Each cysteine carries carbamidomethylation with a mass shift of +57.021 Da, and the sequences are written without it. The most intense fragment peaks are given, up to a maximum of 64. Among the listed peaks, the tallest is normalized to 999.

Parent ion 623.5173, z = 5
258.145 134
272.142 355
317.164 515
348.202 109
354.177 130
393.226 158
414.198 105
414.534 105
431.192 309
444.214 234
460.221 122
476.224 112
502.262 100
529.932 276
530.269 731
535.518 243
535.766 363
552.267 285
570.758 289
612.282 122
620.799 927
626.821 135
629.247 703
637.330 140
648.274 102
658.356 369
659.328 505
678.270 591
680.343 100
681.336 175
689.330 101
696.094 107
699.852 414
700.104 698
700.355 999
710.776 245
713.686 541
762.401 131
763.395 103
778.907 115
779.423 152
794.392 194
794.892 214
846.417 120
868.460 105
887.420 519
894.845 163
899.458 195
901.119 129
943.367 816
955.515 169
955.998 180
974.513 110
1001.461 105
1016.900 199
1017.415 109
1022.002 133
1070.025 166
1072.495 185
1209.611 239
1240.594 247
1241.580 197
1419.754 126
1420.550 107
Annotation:
  393.226 y3
  659.328 y5
  887.420 y7
  444.214 y7++
  1001.461 y8
  1072.495 y9
  1240.594 y11
  620.799 y11++
  414.198 y11+++
  689.330 y12++
  794.392 y14++
  529.932 y14+++
  681.336 y18+++
  1070.025 y19++
  713.686 y19+++
  612.282 y11-NH3++
  348.202 internal PLH
  354.177 internal PAAN
  431.192 internal PGFE
  552.267 internal PPELD
  658.356 internal PGFEVK
  414.534 y11+++ M+1
  794.892 y14++ M+1
Top hit: [Acetyl]-M[Oxidation]KPGFEVKPPELDPLHPAANPMEHFAR
Est. probability: 0.90
Modifications: acetylation on the N-terminus and oxidation on M1 | Chemical formula: C141H213N37O39S2 | Theoretical neutral mass: 3112.5263 Da | Matched intensity: 36% | Source protein: Arginine-glutamic acid dipeptide repeats protein (RERE, Q9P2R6) | Residues: 1323-1349

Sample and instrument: Sample origin: Homo sapiens. The proteins underwent trypsin digestion. The experiment used HCD for fragmentation.